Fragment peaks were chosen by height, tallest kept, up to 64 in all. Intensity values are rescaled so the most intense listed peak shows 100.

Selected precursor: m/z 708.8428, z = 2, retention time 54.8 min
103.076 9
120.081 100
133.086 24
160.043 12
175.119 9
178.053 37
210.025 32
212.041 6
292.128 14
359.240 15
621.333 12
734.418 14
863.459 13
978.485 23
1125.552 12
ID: SGFFDELFDALR
Confidence in the match: 0.99
PTMs: none | Formula: C66H93N15O20 | Mass error: -0.8 ppm | Matched intensity: 64% | Residues the ladder does not order: S1-F3, F8-D9, A10-L11
Ion assignments: immonium F 120.081; y1 175.119; b3 292.128; y3 359.240; y5 621.333; y6 734.418; y7 863.459; y8 978.485; y9 1125.552

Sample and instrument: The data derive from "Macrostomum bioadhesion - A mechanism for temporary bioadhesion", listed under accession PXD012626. Sample: Macrostomum lignano. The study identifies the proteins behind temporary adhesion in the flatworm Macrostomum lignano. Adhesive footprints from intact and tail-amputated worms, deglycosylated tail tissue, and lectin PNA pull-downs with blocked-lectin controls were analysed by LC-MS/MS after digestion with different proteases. The sample: strain: DV1; material: adhesive footprints. Digestion protease: trypsin. Mass spectrometer Q Exactive, fragmentation HCD.